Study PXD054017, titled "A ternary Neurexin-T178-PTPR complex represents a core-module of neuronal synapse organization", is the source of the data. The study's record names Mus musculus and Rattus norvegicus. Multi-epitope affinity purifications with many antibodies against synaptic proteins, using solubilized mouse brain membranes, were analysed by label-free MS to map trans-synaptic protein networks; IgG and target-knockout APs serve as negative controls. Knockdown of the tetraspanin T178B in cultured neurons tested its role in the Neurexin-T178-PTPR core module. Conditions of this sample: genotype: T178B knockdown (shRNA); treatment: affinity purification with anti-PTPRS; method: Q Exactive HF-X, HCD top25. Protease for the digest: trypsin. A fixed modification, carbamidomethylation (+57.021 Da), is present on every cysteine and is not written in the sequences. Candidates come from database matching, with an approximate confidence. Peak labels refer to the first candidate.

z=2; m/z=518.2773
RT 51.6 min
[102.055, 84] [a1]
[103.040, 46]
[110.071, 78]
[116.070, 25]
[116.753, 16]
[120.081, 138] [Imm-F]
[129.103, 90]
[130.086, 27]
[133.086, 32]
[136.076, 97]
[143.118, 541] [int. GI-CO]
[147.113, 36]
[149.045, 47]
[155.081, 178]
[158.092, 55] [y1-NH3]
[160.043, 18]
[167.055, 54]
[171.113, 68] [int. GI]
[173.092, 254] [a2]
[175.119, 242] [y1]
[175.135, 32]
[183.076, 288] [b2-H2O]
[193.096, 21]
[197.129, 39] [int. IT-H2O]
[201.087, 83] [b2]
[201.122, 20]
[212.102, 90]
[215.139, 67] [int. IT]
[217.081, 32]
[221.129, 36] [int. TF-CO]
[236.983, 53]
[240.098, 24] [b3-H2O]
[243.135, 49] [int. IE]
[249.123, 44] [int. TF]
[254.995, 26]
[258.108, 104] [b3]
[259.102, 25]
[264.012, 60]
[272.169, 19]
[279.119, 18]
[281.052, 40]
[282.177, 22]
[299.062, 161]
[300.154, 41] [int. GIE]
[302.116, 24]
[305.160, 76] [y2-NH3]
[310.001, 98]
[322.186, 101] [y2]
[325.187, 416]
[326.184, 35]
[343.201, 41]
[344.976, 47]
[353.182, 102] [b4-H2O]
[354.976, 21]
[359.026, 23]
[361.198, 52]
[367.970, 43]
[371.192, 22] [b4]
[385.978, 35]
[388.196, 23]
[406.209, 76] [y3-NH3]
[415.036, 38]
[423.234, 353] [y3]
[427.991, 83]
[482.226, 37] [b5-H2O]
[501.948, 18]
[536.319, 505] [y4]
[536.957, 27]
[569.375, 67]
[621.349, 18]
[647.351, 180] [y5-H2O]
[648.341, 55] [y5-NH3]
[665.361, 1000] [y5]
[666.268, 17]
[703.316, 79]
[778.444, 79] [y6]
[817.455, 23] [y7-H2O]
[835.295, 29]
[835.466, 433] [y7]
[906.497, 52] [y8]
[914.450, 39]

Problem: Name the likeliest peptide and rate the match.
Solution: EAGIEITFR
Confidence in the match: confident, 99%
Competing matches: n/a

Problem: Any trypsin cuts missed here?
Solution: No missed sites.

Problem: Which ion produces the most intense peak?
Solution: m/z 665.361: y5, the last 5 residues (EITFR), charge 1+.

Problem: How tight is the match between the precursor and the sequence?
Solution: The expected m/z is 518.2771, making the error +0.4 ppm.